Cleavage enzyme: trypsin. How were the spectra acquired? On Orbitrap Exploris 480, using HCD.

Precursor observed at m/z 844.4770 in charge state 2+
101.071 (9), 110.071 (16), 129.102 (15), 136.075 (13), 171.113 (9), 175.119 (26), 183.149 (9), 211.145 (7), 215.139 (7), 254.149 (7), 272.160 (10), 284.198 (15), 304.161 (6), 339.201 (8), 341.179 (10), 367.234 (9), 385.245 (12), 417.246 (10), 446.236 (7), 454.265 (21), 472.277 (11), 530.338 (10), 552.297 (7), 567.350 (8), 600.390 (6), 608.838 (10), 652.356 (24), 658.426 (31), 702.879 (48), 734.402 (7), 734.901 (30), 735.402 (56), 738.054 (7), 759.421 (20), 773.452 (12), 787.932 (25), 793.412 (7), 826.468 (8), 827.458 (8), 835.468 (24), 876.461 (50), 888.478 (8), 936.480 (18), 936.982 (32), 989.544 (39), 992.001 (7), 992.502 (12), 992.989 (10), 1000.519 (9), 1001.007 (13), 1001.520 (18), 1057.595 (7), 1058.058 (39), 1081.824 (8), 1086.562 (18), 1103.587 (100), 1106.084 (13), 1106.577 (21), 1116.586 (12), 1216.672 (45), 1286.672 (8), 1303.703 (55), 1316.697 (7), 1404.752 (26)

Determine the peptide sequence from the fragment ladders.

The precursor m/z of 844.4770 at charge 2+ translates to a neutral mass of 1686.939 Da.

y series, C-terminal residue first, counted from water plus a proton (19.018):
y1 175.119: +156.101 = R
y2 304.161: +129.042 = E
y3 417.246: +113.085 = L/I
y5 658.426: +241.180 = possibly K + L/I
y6 773.452: +115.026 = D
y7 876.461: +103.009 = C
y8 989.544: +113.083 = L/I
y9 1103.587: +114.043 = N
y10 1216.672: +113.085 = L/I
y11 1303.703: +87.031 = S
y12 1404.752: +101.049 = T
Last y -> MH+ (whole peptide): 283.19 = a gap that this step does not resolve

b ions in order from the N-terminus, measured from a proton (1.007):
b2 171.113: +170.106 = possibly A + V, or G + L/I
b3 284.198: +113.085 = L/I
b4 385.245: +101.047 = T
b5 472.277: +87.032 = S

Putting the steps together: [170.106]LTSLNLCD[241.180]LER. This is not a full sequence. Read L as L or I.

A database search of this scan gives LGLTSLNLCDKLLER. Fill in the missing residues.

LG accounts for the 170.106 gap (calc. 170.106).
KL accounts for the 241.180 gap (calc. 241.179).
The peptide's calculated mass is 1686.934 Da.

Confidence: 0.99
Assigned peaks: 171.113 (b_2), 175.119 (y_1), 215.139 (LT internal), 254.149 (GLT-H2O internal), 272.160 (GLT internal), 284.198 (b_3), 304.161 (y_2), 367.234 (b_4-H2O), 385.245 (b_4), 417.246 (y_3), 454.265 (b_5-H2O), 472.277 (b_5), 552.297 (y_9(2+)), 567.350 (b_6-H2O), 608.838 (y_10(2+)), 652.356 (y_11(2+)), 658.426 (y_5), 702.879 (y_12(2+)), 759.421 (y_13(2+)), 773.452 (y_6), 787.932 (y_14(2+)), 835.468 (prec-H2O(2+)), 876.461 (y_7), 989.544 (y_8), 1086.562 (y_9-NH3), 1103.587 (y_9), 1216.672 (y_10), 1286.672 (y_11-NH3), 1303.703 (y_11), 1404.752 (y_12)